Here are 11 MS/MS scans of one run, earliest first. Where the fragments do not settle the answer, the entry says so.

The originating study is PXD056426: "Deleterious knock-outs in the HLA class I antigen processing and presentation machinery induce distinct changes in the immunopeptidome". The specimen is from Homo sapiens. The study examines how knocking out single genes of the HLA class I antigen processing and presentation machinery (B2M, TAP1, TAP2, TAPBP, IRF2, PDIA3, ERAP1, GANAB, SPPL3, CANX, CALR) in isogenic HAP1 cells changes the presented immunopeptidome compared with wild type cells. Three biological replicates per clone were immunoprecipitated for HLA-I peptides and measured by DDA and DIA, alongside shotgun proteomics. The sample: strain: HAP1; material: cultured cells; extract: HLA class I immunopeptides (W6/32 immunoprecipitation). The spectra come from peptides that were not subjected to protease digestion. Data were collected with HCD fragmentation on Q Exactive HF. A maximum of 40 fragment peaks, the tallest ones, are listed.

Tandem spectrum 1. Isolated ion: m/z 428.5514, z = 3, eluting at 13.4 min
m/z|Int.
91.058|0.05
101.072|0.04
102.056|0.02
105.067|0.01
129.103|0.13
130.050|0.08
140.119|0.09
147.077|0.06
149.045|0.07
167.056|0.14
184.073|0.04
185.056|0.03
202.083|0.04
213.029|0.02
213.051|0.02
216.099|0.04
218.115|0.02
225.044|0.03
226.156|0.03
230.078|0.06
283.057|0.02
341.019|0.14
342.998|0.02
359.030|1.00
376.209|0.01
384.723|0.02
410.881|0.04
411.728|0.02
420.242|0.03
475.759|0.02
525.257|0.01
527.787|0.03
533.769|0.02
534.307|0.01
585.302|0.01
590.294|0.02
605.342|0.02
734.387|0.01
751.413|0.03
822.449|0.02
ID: no reliable match

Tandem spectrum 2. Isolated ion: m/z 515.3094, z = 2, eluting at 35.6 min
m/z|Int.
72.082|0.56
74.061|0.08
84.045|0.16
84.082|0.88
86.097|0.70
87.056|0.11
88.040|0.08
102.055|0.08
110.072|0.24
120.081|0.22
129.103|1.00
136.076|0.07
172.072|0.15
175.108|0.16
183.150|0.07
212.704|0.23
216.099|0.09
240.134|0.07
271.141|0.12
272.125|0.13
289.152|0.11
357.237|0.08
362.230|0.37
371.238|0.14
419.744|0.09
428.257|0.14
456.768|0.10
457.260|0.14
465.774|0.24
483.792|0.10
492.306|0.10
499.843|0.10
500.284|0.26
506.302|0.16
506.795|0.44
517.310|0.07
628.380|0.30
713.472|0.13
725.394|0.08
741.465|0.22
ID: RTIEKINGV - fairly high, 95%
Peak assignments:
72.082	imm. V
74.061	imm. T
84.045	imm. E-H2O
84.082	imm. K-NH3
86.097	imm. L/I
87.056	imm. N
102.055	imm. E
172.072	int(NG)
175.108	y2
271.141	y3-H2O
272.125	y3-NH3
289.152	y3
362.230	b6-H2O^2+
371.238	b3
419.744	b7-NH3^2+
428.257	b7^2+
456.768	b8^2+
500.284	b4
506.302	precursor-H2O^2+
506.795	precursor-NH3^2+
628.380	b5
713.472	a6
741.465	b6

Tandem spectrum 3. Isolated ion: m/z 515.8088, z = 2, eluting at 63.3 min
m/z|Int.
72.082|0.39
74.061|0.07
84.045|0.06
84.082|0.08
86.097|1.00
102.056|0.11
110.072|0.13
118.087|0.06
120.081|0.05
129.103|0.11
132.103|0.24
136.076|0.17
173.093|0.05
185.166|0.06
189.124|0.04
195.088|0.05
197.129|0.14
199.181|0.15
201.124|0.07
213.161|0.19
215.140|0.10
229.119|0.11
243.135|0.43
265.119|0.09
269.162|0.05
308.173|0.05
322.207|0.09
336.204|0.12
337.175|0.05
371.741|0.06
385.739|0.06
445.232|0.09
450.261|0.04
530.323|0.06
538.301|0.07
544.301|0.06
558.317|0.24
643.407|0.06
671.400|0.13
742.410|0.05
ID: ITETILVEL - fairly high, 85%; or anything else - very low, 15%
Peak assignments:
72.082	imm. V
74.061	imm. T
84.045	imm. E-H2O
86.097	imm. L/I
102.056	imm. E
132.103	y1
185.166	int(LV-CO)
197.129	b2-H2O
201.124	int(VE-CO)
213.161	int(LV)
215.140	b2
229.119	int(VE)
243.135	y2-H2O
445.232	b4
530.323	a5
558.317	b5
643.407	a6
671.400	b6

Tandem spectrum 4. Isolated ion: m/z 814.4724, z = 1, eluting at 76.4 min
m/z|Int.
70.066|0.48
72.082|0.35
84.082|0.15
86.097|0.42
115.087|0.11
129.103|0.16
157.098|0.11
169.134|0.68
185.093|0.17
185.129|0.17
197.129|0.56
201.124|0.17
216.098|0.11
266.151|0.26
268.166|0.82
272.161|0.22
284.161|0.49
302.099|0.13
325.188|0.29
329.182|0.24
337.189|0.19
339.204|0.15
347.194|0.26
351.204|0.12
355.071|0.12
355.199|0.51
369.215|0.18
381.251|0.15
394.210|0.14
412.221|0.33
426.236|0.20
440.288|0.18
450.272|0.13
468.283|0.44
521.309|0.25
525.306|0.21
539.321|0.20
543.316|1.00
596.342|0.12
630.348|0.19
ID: LASPVAGSL - high, 98%
Peak assignments:
70.066	imm. P
72.082	imm. V
86.097	imm. L/I
157.098	int(SP-CO)
169.134	int(PV-CO)
185.093	int(SP)
185.129	b2
197.129	int(PV)
201.124	y2-H2O
216.098	int(AGS)
266.151	int(SPV-H2O)
268.166	int(PVA)
272.161	b3
284.161	int(SPV)
325.188	int(PVAG)
329.182	y4-H2O
347.194	y4
351.204	b4-H2O
355.199	int(ASPV)
369.215	b4
412.221	int(PVAGS)
440.288	a5
450.272	b5-H2O
468.283	b5
521.309	b6-H2O
525.306	y6-H2O
539.321	b6
543.316	y6
596.342	b7
630.348	y7

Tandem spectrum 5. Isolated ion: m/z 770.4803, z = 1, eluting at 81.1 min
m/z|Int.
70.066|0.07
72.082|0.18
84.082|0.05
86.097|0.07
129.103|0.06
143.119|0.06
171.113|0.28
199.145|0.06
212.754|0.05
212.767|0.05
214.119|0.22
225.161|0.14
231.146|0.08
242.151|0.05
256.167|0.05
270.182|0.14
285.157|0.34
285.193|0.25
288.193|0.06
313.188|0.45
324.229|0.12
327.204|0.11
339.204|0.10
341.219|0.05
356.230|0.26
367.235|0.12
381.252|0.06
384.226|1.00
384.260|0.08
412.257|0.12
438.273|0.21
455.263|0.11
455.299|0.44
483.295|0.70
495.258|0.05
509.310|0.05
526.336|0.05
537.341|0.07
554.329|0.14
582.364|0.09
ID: VVGAGVVGL - medium, 75%; or VVGGLGVAV - very low, 10%; or anything else - very low, 15%
Another sequence also explains some of the peaks.
Peak assignments under the best match:
72.082	imm. V
86.097	imm. L/I
171.113	y2-H2O
199.145	b2
256.167	b3
270.182	y3-H2O
285.157	int(VGAG)
288.193	y3
313.188	int(GVVG)
327.204	b4
356.230	a5
384.226	b5
455.299	a6
483.295	b6
582.364	b7

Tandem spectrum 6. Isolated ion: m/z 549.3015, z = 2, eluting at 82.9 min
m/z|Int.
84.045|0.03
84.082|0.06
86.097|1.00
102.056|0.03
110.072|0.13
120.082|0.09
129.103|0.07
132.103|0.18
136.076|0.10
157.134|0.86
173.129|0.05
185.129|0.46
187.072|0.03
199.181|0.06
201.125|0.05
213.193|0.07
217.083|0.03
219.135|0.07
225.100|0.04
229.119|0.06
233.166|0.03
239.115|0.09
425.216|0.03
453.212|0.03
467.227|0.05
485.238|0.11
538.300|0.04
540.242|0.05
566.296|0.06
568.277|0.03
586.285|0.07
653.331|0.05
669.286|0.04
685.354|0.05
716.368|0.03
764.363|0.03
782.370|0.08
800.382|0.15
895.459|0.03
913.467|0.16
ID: ALLDVTHSEL - fairly high, 95%
Peak assignments:
84.045	imm. E-H2O
86.097	imm. L/I
102.056	imm. E
110.072	imm. H
132.103	y1
157.134	a2
173.129	int(VT-CO)
185.129	b2
201.125	int(VT)
217.083	int(SE)
225.100	int(HS)
229.119	int(LD)
239.115	int(TH)
425.216	int(VTHS)
453.212	int(DVTH)
467.227	y4-H2O
485.238	y4
568.277	y5-H2O
586.285	y5
685.354	y6
782.370	y7-H2O
800.382	y7
895.459	y8-H2O
913.467	y8

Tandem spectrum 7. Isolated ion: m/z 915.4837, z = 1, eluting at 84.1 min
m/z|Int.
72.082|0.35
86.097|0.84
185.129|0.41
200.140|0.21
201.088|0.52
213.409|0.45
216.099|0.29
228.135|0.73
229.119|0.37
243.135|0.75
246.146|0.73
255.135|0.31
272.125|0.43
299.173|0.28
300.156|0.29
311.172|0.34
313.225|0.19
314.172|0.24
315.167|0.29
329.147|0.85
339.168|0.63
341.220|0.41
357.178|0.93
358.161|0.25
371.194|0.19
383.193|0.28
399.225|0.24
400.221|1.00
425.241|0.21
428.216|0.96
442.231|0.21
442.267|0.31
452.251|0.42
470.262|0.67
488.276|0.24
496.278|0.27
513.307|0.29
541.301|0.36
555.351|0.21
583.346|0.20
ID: GELGALENL - fairly high, 90%
Peak assignments:
86.097	imm. L/I
228.135	y2-H2O
246.146	y2
300.156	b3
314.172	int(ALE)
339.168	b4-H2O
357.178	b4
371.194	int(ELGA)
400.221	a5
428.216	b5
470.262	y4-H2O
488.276	y4
513.307	a6
541.301	b6

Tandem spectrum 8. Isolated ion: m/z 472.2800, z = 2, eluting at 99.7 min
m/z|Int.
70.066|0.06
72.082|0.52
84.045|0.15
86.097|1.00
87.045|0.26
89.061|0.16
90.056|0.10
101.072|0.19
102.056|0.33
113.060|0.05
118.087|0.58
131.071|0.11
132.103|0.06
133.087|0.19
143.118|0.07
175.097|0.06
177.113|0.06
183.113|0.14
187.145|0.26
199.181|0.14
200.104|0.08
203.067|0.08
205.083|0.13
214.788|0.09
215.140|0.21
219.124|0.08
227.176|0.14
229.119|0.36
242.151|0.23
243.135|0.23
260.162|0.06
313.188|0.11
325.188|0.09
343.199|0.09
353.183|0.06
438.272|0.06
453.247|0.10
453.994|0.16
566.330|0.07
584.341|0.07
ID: TLQAGILEV - medium, 80%; or anything else - very low, 20%
Peak assignments:
72.082	imm. V
84.045	imm. E-H2O
86.097	imm. L/I
101.072	imm. Q
102.056	imm. E
118.087	y1
187.145	a2
199.181	int(IL-CO)
200.104	int(QA)
215.140	b2
227.176	int(IL)
229.119	y2-H2O
242.151	int(LQ)
243.135	int(LE)
313.188	int(LQA)
325.188	b3-H2O
343.199	b3
453.247	b5-H2O
566.330	b6-H2O
584.341	b6

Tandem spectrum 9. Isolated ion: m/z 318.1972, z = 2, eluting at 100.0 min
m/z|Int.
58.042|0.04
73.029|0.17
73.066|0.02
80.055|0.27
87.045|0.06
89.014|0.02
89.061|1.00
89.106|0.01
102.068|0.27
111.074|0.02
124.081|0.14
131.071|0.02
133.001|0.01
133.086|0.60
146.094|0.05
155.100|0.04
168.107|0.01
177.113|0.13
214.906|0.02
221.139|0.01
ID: not identified

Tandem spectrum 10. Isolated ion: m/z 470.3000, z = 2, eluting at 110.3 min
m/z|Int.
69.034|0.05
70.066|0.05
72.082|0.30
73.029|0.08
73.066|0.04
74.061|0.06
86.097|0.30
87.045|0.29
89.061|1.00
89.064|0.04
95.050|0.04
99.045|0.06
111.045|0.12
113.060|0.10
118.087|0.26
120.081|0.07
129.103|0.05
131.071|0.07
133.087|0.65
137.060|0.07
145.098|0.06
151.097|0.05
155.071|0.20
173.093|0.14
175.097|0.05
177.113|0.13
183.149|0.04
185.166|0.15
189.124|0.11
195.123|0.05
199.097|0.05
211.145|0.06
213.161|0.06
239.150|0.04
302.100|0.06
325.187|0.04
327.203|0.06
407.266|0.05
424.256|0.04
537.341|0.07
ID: VLNPLITAV - fairly high, 95%
Peak assignments:
70.066	imm. P
72.082	imm. V
74.061	imm. T
86.097	imm. L/I
118.087	y1
185.166	a2
189.124	y2
213.161	b2
325.187	int(LNP)
327.203	b3
424.256	b4
537.341	b5

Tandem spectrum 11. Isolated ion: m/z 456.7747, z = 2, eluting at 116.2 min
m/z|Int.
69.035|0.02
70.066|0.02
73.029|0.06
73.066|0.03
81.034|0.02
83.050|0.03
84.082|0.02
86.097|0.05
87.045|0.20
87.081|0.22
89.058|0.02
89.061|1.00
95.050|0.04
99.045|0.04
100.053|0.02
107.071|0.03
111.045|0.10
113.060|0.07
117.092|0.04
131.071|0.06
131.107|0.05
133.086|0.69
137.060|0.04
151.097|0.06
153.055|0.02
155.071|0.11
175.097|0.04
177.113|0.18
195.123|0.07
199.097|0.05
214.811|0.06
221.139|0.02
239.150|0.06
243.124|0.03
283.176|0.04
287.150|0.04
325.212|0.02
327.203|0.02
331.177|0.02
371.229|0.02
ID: unknown